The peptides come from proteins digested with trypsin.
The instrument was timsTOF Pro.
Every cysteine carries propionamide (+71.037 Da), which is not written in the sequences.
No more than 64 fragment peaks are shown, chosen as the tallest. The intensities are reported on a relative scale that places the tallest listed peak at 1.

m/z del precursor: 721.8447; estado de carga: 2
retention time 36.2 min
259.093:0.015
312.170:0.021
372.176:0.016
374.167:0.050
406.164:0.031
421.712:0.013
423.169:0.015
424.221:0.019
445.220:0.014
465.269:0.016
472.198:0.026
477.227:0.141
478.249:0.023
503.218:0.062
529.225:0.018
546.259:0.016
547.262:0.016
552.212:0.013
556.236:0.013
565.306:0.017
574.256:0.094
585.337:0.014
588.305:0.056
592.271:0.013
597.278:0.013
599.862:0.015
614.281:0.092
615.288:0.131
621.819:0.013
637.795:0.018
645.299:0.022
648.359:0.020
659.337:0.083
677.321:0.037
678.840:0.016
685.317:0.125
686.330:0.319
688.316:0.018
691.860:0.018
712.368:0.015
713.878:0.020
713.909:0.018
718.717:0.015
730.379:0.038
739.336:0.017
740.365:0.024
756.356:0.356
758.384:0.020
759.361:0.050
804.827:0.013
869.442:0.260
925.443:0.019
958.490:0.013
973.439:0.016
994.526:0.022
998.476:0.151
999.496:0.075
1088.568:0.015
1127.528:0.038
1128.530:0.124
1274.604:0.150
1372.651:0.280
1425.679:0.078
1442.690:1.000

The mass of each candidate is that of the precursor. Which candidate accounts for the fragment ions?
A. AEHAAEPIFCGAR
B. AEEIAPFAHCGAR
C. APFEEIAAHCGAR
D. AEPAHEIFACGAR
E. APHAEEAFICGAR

C; APFEEIAAHCGAR. The b and y ion matches total 2 for A, 5 for B, 12 for C, 2 for D and 4 for E.

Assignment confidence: almost certain
Assignments:
477.227 y4
614.281 y5
685.317 y6
756.356 y7
869.442 y8
998.476 y9
1127.528 y10
1274.604 y11
637.795 y11++
686.330 y12++
574.256 b5
758.384 b7
739.336 y7-NH3
677.321 y12-H2O++
556.236 b5-H2O
740.365 b7-H2O
546.259 a5
730.379 a7
1442.690 prec
259.093 internal-EE
372.176 internal-EEI
406.164 internal-FEE
503.218 internal-PFEE